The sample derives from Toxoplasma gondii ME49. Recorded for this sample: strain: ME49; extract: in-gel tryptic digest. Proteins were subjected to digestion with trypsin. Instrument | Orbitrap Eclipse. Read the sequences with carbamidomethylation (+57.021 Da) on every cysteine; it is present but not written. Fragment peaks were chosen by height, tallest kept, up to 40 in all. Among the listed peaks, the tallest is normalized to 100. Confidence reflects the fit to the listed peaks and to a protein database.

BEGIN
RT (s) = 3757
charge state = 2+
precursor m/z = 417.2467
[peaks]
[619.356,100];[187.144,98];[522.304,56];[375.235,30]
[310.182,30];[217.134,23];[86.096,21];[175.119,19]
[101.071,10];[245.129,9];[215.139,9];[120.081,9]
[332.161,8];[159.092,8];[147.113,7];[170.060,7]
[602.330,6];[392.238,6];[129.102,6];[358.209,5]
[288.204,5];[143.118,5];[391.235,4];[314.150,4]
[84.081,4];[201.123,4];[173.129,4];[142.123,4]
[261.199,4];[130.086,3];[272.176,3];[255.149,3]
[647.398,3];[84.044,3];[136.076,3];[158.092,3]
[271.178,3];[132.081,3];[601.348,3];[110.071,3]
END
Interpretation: TLPFSIR
Confidence: 50%
Other candidates: TLPFSLR (prob. 50%)
The I/L forms fit the peaks equally well.
Fragment ions (best match):
mz,ion
86.096,immonium L/I
120.081,immonium F
158.092,y1-NH3
173.129,internal-SI-CO
175.119,y1
187.144,a2
201.123,internal-SI
215.139,b2
217.134,internal-PF-CO
245.129,internal-PF
271.178,y2-NH3
288.204,y2
310.182,y5^2
314.150,internal-PFS-H2O
332.161,internal-PFS
358.209,y3-NH3
375.235,y3
522.304,y4
601.348,y5-H2O
602.330,y5-NH3
619.356,y5